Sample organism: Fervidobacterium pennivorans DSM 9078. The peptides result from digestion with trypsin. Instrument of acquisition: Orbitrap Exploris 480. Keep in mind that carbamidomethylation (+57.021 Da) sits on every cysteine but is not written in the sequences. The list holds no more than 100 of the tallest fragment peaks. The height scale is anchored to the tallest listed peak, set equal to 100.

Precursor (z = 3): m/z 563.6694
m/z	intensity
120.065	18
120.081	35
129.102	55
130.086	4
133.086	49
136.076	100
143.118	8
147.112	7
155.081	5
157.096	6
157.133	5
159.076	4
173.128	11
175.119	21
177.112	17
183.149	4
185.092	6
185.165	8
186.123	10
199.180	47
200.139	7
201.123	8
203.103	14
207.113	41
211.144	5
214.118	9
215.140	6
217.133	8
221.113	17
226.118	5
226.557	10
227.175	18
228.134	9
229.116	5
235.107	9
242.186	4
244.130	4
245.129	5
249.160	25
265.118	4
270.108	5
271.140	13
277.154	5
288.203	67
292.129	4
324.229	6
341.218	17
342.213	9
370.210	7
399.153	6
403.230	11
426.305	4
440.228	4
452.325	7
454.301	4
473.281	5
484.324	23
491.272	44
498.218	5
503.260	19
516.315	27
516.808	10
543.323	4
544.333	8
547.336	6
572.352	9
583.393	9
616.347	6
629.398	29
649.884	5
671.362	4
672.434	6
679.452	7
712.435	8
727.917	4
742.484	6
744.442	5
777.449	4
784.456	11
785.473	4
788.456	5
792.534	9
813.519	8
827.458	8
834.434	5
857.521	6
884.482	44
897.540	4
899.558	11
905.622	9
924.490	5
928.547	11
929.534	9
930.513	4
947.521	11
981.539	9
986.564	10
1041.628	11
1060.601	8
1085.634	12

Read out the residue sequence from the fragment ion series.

Precursor: m/z 563.6694; charge: 3+; neutral mass: 1687.986 Da.

y series (read from the C-terminus; start 19.018, water plus a proton):
y1 175.119: +156.101 = R
y2 288.203: +113.084 = L/I
y3 403.230: +115.027 = D
y4 516.315: +113.085 = L/I
y5 629.398: +113.083 = L/I
y6 742.484: +113.086 = L/I
y7 813.519: +71.035 = A
y8 928.547: +115.028 = D
y9 1041.628: +113.081 = L/I
Beyond the last y ion, up to the whole peptide (MH+): 647.37 = an unresolved gap

The b series is read from the N-terminus and starts from a proton (1.007):
b2 277.154: +276.147 = a gap that may be L/I + Y (this step gives no order)
b ion 947.521: +670.367 = an unresolved gap
b ion 1060.601: +113.080 = L/I

Between the cleavages of b 277.154 and y 1041.628, by the precursor mass: 371.22 = an unresolved gap

Putting the steps together: [276.147][371.22]LDALLLDLR. This is not a full sequence. Mass does not tell L from I, so L stands for either.

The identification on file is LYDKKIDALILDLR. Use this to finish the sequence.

Gap 276.147 -> LY (276.147)
Gap 371.22 -> DKK (371.217)
The whole peptide comes to 1687.987 Da, against 1687.986 measured.

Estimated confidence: confident, 99%
Peak labels: 175.119 y_1 +R | 288.203 y_2 +L | 403.230 y_3 +D | 516.315 y_4 +L | 629.398 y_5 +I | 742.484 y_6 +L | 813.519 y_7 +A | 928.547 y_8 +D | 1041.628 y_9 +I | 788.456 y_13++ | 277.154 b_2 +LY | 947.521 b_8 | 1060.601 b_9 +L | 249.160 a_2 | 136.076 immonium Y